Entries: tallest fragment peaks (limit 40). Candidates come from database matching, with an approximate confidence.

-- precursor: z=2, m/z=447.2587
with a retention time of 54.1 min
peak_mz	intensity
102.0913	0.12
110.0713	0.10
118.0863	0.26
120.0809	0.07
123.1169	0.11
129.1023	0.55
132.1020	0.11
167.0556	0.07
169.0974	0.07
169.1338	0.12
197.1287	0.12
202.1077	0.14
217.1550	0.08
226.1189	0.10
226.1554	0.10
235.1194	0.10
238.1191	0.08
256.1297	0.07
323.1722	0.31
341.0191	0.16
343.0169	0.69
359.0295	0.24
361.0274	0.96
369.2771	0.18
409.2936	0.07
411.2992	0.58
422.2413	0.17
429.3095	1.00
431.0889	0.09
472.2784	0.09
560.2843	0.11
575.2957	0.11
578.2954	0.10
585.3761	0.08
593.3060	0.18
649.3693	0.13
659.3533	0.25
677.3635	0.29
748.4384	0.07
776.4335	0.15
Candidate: VPPQPGTVV
Confidence: near certain, 99%
Other contenders: none
Calculated monoisotopic mass: 892.5018 Da
Mass error: +1.2 ppm
Share of listed intensity explained: 21%
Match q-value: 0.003
Source protein: Epithelial splicing regulatory protein 1 (ESRP1, Q6NXG1)
Location: 627-635
Species: Homo sapiens
Peaks accounted for: y1 118.0863; y2 217.1550; y5 472.2784; b2 197.1287; b4 422.2413; b7 677.3635; b8 776.4335; b7-H2O 659.3533; a2 169.1338; a7 649.3693; a8 748.4384

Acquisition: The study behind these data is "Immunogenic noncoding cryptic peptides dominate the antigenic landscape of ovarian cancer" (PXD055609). Biological source: Homo sapiens. Sample conditions: clinical group: metastatic ovarian cancer; extract: HLA class I immunopeptidome. Sample preparation did not include digestion with a protease. Fragmentation by HCD; spectra measured on Orbitrap Eclipse.